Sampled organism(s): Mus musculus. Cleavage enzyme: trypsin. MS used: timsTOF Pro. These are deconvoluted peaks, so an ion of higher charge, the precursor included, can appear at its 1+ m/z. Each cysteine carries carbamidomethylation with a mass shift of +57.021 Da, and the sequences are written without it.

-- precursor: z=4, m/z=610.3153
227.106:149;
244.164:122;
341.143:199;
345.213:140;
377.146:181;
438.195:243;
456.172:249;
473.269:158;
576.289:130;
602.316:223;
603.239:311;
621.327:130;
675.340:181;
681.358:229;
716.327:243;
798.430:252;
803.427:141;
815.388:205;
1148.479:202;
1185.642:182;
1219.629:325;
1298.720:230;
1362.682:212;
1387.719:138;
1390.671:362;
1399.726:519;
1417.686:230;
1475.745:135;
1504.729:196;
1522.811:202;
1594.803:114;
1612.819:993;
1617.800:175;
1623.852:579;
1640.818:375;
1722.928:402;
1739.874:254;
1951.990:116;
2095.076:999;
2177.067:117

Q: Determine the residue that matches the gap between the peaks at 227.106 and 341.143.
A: The match is asparagine (N): gap 114.037, residue mass 114.043.

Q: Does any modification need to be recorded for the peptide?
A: No, nothing to report.

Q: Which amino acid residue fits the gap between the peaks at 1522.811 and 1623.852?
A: The observed gap, 101.041, agrees with the residue mass of threonine (T), 101.048.

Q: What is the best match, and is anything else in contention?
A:
1. PENDFLVTSHIHLHVPEGATPK (confidence 0.99)

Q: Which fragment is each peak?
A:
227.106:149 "b2";
244.164:122 "y2";
341.143:199 "b3";
345.213:140 "y3";
377.146:181 "internal NDF";
438.195:243 "?";
456.172:249 "b4";
473.269:158 "y5";
576.289:130 "?";
602.316:223 "y6";
603.239:311 "b5";
621.327:130 "?";
675.340:181 "?";
681.358:229 "y7-18";
716.327:243 "b6";
798.430:252 "y8";
803.427:141 "y15-18^2";
815.388:205 "b7";
1148.479:202 "?";
1185.642:182 "y11";
1219.629:325 "precursor^2";
1298.720:230 "y12";
1362.682:212 "a12";
1387.719:138 "?";
1390.671:362 "b12";
1399.726:519 "?";
1417.686:230 "?";
1475.745:135 "?";
1504.729:196 "?";
1522.811:202 "y14";
1594.803:114 "?";
1612.819:993 "a14";
1617.800:175 "?";
1623.852:579 "y15";
1640.818:375 "b14";
1722.928:402 "y16";
1739.874:254 "b15";
1951.990:116 "?";
2095.076:999 "?";
2177.067:117 "b20-18"